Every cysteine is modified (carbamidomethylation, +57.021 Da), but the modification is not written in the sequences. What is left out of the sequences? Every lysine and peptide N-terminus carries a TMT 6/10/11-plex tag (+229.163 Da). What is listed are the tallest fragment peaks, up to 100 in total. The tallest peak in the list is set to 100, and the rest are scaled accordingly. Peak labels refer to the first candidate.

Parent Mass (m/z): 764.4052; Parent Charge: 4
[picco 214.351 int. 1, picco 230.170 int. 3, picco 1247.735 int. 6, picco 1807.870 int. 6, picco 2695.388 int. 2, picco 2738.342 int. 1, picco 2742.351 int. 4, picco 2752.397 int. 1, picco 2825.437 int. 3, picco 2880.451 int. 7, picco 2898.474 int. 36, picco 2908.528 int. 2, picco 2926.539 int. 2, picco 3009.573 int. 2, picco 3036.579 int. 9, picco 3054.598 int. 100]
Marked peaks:
y6 1247.735
b14 1807.870
b19 2908.528
prec 3054.598
tag ion 230.170
Candidates:
1) EGSGSSGTGEQKEDQKEEKQ (confidence 0.60)
Measured neutral mass: 3053.592 Da

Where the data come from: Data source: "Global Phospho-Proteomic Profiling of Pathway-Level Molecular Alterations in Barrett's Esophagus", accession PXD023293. The sample was obtained from Homo sapiens. Recorded for this sample: material: esophageal biopsy; multiplexed: Barrett's esophagus, paired adjacent normal and non-Barrett's control biopsies. Protease: trypsin. Measured on Q Exactive HF-X. Where isotope peaks gave a fragment's charge, it was converted to its singly charged m/z.